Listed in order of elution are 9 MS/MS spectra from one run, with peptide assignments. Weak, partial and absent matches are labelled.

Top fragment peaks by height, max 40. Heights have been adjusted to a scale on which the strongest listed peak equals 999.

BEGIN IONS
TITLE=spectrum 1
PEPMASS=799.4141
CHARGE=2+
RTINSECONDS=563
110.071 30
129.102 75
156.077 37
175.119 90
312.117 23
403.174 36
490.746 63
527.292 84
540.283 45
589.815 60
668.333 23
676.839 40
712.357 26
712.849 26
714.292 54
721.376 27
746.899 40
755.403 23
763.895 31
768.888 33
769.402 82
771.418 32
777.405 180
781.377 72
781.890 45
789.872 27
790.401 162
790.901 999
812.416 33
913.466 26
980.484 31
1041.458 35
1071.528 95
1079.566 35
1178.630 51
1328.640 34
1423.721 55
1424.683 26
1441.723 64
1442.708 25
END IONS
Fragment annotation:
y1: 175.12
y6: 755.40
y7: 812.42
y8: 913.47
y10: 1071.53
y12: 1328.64
y13: 1441.72
y13++: 721.38
b4: 527.29
b9: 980.48
b9++: 490.75
b10: 1079.57
b10++: 540.28
b11: 1178.63
b11++: 589.82
b12++: 676.84
b13: 1423.72
b13++: 712.36
y3-NH3: 403.17
y13-NH3: 1424.68
y13-NH3++: 712.85
b6-NH3: 668.33
precursor-H2O++: 790.40
precursor-NH3++: 790.90
imm. H: 110.07
Ranking:
1) RLQEGTTGHVVC[Propionamide]AR [90%]
Modifications: propionamide on C12
Calculated monoisotopic mass: 1596.8155 Da
Matched intensity: 73%
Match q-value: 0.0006
Measured neutral mass: 1596.814 Da
Residues the ladder does not order: Q3-E4, G5-T6

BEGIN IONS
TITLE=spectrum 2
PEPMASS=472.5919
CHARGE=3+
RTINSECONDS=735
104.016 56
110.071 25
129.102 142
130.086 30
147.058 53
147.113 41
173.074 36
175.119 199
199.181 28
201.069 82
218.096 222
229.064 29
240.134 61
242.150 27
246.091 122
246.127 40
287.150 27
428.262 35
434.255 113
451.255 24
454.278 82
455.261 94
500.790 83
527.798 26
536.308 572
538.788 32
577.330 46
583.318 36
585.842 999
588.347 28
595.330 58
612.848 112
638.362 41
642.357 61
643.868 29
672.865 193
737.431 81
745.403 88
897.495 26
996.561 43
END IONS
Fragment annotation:
y1: 175.12
y3: 434.26
y6: 745.40
y7++: 451.26
y8++: 500.79
y9++: 536.31
y10++: 585.84
y11++: 672.87
b2: 246.09
y9-NH3++: 527.80
y10-NH3++: 577.33
a2: 218.10
Ranking:
1) AC[Propionamide]VAVRPVDMKR [90%]
Modifications: propionamide on C2
Calculated monoisotopic mass: 1414.7537 Da
Matched intensity: 65%
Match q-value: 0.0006
Measured neutral mass: 1414.754 Da
Residues the ladder does not order: P7-D9, M10-K11

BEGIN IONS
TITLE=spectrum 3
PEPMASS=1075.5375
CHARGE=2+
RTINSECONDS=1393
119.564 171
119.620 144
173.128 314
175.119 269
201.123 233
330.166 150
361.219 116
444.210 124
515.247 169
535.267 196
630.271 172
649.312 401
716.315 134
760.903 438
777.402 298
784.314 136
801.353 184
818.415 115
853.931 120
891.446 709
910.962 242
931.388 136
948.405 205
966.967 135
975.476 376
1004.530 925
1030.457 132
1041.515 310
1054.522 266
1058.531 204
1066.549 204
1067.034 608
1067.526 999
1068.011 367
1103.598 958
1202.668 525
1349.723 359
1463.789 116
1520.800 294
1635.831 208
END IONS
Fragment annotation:
y1: 175.12
y3: 361.22
y4: 535.27
y5: 649.31
y6: 777.40
y7: 891.45
y8: 1004.53
y9: 1103.60
y10: 1202.67
y11: 1349.72
y12: 1463.79
y13: 1520.80
y13++: 760.90
y14: 1635.83
y14++: 818.42
y15++: 853.93
y16++: 910.96
y17++: 975.48
b2: 201.12
b3: 330.17
b4: 444.21
b5: 515.25
b6: 630.27
b9: 948.41
y17-NH3++: 966.97
b8-NH3: 784.31
b9-NH3: 931.39
b10-NH3: 1030.46
a2: 173.13
precursor-NH3++: 1067.03
precursor-NH3++ isotope: 1067.53
Ranking:
1) TVENADGNFVVLNKNC[Propionamide]SVR [90%]
Modifications: propionamide on C16
Calculated monoisotopic mass: 2149.0586 Da
Matched intensity: 84%
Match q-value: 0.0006
Measured neutral mass: 2149.060 Da
Residues the ladder does not order: T1-V2, S17-V18

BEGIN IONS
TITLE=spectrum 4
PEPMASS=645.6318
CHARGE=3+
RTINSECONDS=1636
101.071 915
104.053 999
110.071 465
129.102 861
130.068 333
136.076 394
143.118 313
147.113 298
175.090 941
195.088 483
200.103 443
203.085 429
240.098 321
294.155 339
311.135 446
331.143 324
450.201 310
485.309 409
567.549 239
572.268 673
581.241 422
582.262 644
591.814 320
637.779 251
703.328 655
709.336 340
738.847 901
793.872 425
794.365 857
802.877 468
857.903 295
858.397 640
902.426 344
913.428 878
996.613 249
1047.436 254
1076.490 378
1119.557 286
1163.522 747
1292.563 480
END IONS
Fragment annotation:
y1: 147.11
y3: 450.20
y4: 581.24
y5: 709.34
y7: 913.43
y8: 1076.49
y9: 1163.52
y9++: 582.26
y10: 1292.56
y11++: 703.33
y12++: 738.85
y13++: 802.88
y15++: 902.43
b2: 203.09
b3: 331.14
y1-H2O: 129.10
y2-NH3++: 130.07
y10-H2O++: 637.78
y13-H2O++: 793.87
y13-NH3++: 794.37
y14-H2O++: 857.90
y14-NH3++: 858.40
a2: 175.09
internal AQ: 200.10
imm. Q: 101.07
imm. M: 104.05
imm. Y: 136.08
Ranking:
1) MAQQALESYGFKMC[Propionamide]EK [75%]
Measured neutral mass: 1933.874 Da

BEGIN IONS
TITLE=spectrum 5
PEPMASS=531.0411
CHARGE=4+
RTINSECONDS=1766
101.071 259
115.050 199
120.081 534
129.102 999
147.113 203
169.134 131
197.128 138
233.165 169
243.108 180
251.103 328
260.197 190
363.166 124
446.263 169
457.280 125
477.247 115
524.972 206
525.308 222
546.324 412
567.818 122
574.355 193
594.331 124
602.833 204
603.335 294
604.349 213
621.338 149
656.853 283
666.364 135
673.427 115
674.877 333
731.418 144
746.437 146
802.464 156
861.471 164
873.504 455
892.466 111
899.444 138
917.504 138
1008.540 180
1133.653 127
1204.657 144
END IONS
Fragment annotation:
y1: 147.11
y5: 546.32
y7: 746.44
y8: 861.47
y9: 1008.54
y11: 1204.66
y11++: 602.83
b2: 115.05
b3: 243.11
y1-H2O: 129.10
y4-H2O: 457.28
b12-H2O++: 621.34
imm. Q: 101.07
imm. F: 120.08
y11++ isotope: 603.34
Ranking:
1) GGQLFEGKVPVFDTVAEAKK with an M+1 precursor [90%]
Modifications: none
Calculated monoisotopic mass: 2119.1314 Da
Matched intensity: 48%
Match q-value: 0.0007
Measured neutral mass: 2120.135 Da (M+1 peak)
Residues the ladder does not order: L4-V9, P10-V11, T14-V15, A16-K19

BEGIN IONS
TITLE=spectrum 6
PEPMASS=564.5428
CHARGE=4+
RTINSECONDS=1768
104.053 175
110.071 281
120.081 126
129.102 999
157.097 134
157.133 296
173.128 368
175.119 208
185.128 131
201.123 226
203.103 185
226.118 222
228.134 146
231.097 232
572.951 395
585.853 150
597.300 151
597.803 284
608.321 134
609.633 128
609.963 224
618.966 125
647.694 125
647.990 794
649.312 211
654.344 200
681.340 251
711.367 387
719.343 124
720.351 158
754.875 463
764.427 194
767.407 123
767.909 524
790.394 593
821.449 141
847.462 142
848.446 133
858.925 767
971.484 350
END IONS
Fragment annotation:
y1: 175.12
y11++: 681.34
y12++: 754.88
y13++: 790.39
y14++: 858.93
y14+++: 572.95
y16++: 971.48
y16+++: 647.99
b2: 201.12
a2: 173.13
internal PQ: 226.12
imm. H: 110.07
imm. F: 120.08
Ranking:
1) ISIPQHAFGWC[Propionamide]GIQTDRVR [30%]
Measured neutral mass: 2254.142 Da

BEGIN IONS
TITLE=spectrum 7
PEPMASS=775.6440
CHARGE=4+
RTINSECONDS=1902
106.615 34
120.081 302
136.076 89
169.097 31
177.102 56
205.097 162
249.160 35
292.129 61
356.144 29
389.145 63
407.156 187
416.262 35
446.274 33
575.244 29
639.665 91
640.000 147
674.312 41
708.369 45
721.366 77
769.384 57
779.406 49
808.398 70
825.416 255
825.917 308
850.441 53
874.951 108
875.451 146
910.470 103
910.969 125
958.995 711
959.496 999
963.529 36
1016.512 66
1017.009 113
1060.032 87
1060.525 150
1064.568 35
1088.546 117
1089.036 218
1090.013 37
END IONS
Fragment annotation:
y4: 446.27
y7: 721.37
y8: 808.40
a2: 249.16
imm. Y: 136.08
Ranking:
1) IYGSPIEVKKVSVEELPEEYSGSMTLGR with an M+2 precursor [60%]
Measured neutral mass: 3098.547 Da (M+2 peak)

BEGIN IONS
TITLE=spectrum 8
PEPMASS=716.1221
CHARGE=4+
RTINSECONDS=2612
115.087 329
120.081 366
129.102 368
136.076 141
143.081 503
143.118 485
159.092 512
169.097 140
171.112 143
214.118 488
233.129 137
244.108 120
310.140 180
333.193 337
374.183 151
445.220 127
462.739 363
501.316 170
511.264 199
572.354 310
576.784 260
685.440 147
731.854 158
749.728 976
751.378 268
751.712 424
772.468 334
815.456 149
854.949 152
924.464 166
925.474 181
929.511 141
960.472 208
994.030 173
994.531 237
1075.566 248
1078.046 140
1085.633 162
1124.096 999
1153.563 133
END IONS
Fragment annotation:
y4: 501.32
y5: 572.35
y6: 685.44
y7: 772.47
y10: 1085.63
y14++: 815.46
y16++: 929.51
y17++: 994.03
y18++: 1075.57
y19++: 1124.10
y19+++: 749.73
b2: 143.08
b3: 214.12
y1-H2O: 129.10
a2: 115.09
internal GW: 244.11
imm. Y: 136.08
imm. W: 159.09
y17++ isotope: 994.53
Ranking:
1) AAAASGWPYEDLC[Propionamide]EKIAELSLATPRK [35%]
Measured neutral mass: 2860.459 Da

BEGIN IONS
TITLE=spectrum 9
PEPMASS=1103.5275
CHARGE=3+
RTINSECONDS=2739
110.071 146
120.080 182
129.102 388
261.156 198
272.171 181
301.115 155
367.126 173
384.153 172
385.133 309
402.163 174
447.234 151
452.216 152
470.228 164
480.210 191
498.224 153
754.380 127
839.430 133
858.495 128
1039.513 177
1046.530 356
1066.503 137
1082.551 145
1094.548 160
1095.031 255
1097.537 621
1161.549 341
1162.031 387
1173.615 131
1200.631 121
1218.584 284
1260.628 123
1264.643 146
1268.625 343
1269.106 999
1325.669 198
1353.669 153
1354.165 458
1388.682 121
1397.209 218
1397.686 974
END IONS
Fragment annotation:
y2: 261.16
y3: 447.23
y7: 858.50
y10: 1173.62
y20++: 1162.03
y21++: 1218.58
y22++: 1269.11
y24++: 1354.17
y25++: 1397.69
b3: 301.12
b4: 402.16
y1-H2O: 129.10
y25-H2O++: 1388.68
b4-H2O: 384.15
b4-NH3: 385.13
b5-NH3: 498.22
b8-H2O: 754.38
precursor-H2O+++: 1097.54
imm. F: 120.08
Ranking:
1) QGDTISGITIEDNADDLFTEQ[Deamidated]ADRIAAWNK [60%]
2) QGDTISGITIEDN[Deamidated]ADDLFTEQADRIAAWNK [30%]
Measured neutral mass: 3307.561 Da

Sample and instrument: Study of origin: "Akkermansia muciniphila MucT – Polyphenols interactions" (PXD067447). The sample comes from Akkermansia muciniphila ATCC BAA-835. Enzymatic digestion was performed using trypsin. How were the spectra acquired? On Orbitrap Exploris 480, using HCD.